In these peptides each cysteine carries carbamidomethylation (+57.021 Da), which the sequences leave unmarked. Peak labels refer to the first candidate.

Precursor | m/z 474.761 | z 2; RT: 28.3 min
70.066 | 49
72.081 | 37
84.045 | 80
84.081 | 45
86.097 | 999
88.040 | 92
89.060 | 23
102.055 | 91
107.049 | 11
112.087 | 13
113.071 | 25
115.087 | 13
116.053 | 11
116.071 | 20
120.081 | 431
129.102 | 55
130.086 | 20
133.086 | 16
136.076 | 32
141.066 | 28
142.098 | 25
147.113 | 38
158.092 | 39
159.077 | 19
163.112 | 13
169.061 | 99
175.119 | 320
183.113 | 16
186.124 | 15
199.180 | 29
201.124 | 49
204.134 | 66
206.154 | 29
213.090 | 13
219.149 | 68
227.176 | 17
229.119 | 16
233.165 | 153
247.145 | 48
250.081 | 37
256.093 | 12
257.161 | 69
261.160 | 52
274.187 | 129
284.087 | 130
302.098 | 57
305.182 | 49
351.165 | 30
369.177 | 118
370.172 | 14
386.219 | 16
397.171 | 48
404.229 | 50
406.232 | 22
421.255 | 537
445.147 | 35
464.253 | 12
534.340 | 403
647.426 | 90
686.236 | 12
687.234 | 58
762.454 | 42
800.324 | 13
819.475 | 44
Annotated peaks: 72.081 is immonium V, 84.045 is immonium E-H2O, 86.097 is immonium L/I, 88.040 is immonium D, 102.055 is a1, 112.087 is immonium R-NH3, 120.081 is immonium F, 158.092 is y1-NH3, 159.077 is a2, 169.061 is b2-H2O, 175.119 is y1, 199.180 is LL-CO internal, 201.124 is DL-CO internal, 219.149 is FV-CO internal, 227.176 is LL internal, 229.119 is DL internal, 233.165 is LF-CO internal, 247.145 is FV internal, 257.161 is y2-NH3, 261.160 is LF internal, 274.187 is y2, 284.087 is b3-H2O, 302.098 is b3, 397.171 is b4-H2O, 404.229 is y3-NH3, 421.255 is y3, 534.340 is y4, 647.426 is y5, 762.454 is y6, 819.475 is y7
Hits:
1) EGDLLFVR [very strong, 99%]
Modifications: none; Formula: C43H69N11O13; Bonds covered: 7 of 7; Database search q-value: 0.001; From protein: DNA damage-inducible protein 1, putative (PF3D7_1409300, Q8IM03); Location: 64-71; Taxon: Plasmodium falciparum; Neutral mass: 947.507 Da; Order taken from the database: none

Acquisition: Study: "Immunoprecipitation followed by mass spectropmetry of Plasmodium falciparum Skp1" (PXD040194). In terms of species, the sample is from Plasmodium falciparum 3D7. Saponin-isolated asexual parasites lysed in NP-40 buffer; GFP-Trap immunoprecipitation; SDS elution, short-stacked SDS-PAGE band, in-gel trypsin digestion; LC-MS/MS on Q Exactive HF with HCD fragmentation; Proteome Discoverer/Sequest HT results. For digestion, trypsin was used. Fragmentation was carried out by HCD, with Q Exactive HF as the instrument.